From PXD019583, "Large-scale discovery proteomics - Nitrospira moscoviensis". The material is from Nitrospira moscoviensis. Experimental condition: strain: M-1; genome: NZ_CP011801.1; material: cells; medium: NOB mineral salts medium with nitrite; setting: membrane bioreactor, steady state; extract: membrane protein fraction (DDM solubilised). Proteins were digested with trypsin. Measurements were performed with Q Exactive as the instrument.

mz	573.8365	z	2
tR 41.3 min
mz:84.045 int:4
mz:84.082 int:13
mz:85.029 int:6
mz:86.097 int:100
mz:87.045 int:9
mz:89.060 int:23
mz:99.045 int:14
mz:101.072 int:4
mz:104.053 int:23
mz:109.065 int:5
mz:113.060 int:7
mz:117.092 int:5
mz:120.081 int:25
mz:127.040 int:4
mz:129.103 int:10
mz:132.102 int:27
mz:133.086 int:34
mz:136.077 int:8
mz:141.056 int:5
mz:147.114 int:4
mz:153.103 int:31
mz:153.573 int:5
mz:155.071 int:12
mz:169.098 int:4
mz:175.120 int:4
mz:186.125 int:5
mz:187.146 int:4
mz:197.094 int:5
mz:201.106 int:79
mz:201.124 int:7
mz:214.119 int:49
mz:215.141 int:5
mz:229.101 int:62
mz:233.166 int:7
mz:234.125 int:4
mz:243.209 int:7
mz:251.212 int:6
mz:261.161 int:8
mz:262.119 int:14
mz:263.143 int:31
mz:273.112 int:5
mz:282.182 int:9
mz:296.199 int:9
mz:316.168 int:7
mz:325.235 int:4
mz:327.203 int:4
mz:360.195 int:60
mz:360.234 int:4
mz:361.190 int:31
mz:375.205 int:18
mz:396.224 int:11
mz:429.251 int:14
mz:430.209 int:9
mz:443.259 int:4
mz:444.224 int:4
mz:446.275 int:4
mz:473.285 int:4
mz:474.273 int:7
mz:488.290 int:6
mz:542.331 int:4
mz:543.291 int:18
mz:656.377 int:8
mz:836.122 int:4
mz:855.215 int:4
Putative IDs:
1) VNFLLSIPML: 99%
Theoretical neutral mass: 1145.6519 Da
Precursor mass error: +5.7 ppm
Matched intensity: 63%
Taxon: Nitrospira moscoviensis
Order not shown by the fragments: V1-N2, L5-S6
Annotation:
86.097: L/I immonium
104.053: M immonium
120.081: F immonium
132.102: y1
186.125: a2
197.094: b2-17
201.106: PM-28 internal
201.124: LS internal
214.119: b2
229.101: PM internal
233.166: FL-28 internal
234.125: NF-28 internal
261.161: FL internal
262.119: NF internal
263.143: y2
360.195: y3
361.190: b3
375.205: NFL internal
446.275: a4
473.285: y4
474.273: b4
488.290: NFLL internal
656.377: b6-18